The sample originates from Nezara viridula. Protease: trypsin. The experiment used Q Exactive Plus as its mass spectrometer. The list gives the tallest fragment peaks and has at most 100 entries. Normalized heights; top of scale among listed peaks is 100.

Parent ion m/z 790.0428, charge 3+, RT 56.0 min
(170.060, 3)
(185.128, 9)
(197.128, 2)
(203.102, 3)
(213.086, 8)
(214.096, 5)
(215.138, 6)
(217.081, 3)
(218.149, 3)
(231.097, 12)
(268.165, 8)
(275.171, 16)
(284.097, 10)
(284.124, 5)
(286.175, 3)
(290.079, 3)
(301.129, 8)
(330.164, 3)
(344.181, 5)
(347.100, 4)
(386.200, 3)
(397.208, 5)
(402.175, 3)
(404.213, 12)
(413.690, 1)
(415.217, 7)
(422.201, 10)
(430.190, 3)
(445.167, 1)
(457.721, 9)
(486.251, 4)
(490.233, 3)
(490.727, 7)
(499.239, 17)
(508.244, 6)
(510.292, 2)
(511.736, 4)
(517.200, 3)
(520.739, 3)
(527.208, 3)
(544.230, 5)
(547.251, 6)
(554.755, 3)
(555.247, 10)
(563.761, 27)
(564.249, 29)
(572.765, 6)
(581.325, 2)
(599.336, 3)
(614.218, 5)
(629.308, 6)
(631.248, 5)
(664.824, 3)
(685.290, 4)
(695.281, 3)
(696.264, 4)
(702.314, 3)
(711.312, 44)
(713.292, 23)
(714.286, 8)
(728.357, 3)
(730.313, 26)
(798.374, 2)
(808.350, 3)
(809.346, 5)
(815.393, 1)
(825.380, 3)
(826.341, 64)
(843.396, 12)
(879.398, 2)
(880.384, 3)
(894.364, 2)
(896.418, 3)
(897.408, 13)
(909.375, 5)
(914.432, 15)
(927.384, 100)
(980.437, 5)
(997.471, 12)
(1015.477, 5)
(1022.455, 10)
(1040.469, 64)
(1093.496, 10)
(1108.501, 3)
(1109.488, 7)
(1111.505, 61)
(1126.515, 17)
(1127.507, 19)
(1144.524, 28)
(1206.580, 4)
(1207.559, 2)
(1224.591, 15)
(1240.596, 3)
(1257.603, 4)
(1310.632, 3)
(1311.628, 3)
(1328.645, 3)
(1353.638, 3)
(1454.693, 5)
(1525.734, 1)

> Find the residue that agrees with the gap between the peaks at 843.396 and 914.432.
Measured gap 71.036 versus residue mass 71.037: a match to alanine (A).

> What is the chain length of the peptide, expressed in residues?
Number of residues: 21.

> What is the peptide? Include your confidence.
WNTDNVLATEIALTDFC(cam)EGAK (99%)

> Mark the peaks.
{"218.149": "y2+", "275.171": "y3+", "404.213": "y4+", "564.249": "y5+", "711.312": "y6+", "826.341": "y7+", "927.384": "y8+", "1040.469": "y9+", "520.739": "y9++", "1111.505": "y10+", "1224.591": "y11+", "1353.638": "y12+", "1454.693": "y13+", "301.129": "b2+", "402.175": "b3+", "517.200": "b4+", "631.248": "b5+", "730.313": "b6+", "843.396": "b7+", "914.432": "b8+", "1015.477": "b9+", "1144.524": "b10+", "1257.603": "b11+", "1328.645": "b12+", "386.200": "y4-H2O+", "909.375": "y8-H2O+", "1022.455": "y9-H2O+", "511.736": "y9-H2O++", "1093.496": "y10-H2O+", "547.251": "y10-H2O++", "1206.580": "y11-H2O+", "1207.559": "y11-NH3+", "614.218": "b5-NH3+", "713.292": "b6-NH3+", "825.380": "b7-H2O+", "896.418": "b8-H2O+", "897.408": "b8-NH3+", "997.471": "b9-H2O+", "1126.515": "b10-H2O+", "1127.507": "b10-NH3+", "1310.632": "b12-H2O+", "1311.628": "b12-NH3+", "702.314": "a6+", "185.128": "internal LA", "197.128": "internal LT-H2O", "203.102": "internal TE-CO", "213.086": "internal TE-H2O", "215.138": "internal LT", "217.081": "internal TD", "231.097": "internal TE", "268.165": "internal LAT-H2O", "286.175": "internal LAT", "290.079": "internal C(cam)E", "330.164": "internal LTD", "344.181": "internal TEI", "347.100": "internal C(cam)EG", "415.217": "internal LATE", "430.190": "internal TDNV", "445.167": "internal NTDN"}